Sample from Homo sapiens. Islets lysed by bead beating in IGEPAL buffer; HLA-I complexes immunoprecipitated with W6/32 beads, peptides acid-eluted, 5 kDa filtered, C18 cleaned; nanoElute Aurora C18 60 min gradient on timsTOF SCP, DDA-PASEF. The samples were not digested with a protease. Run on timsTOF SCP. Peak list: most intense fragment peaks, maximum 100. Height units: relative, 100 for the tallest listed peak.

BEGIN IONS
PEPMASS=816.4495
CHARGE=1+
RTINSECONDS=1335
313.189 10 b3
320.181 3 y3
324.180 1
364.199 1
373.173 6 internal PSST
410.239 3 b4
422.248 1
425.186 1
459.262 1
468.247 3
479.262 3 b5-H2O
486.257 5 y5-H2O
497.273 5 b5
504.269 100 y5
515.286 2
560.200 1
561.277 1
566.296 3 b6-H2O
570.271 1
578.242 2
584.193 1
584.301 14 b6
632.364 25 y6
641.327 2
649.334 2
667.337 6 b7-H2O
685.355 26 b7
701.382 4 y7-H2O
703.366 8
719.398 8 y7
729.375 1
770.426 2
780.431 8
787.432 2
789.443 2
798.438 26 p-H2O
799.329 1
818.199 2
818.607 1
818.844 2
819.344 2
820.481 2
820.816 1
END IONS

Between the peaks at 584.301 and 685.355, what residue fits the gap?
Gap: 101.054 | Match: threonine (T) | Residue mass: 101.048

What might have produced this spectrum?
* PSKPSSTL | 99%

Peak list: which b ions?
b3, b4, b5, b6 and b7.

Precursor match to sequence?
Calculated m/z: 816.4462; error: +4.1 ppm.

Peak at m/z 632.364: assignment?
The ion at m/z 632.364 is y6, corresponding to the last 6 residues (KPSSTL), charge 1+.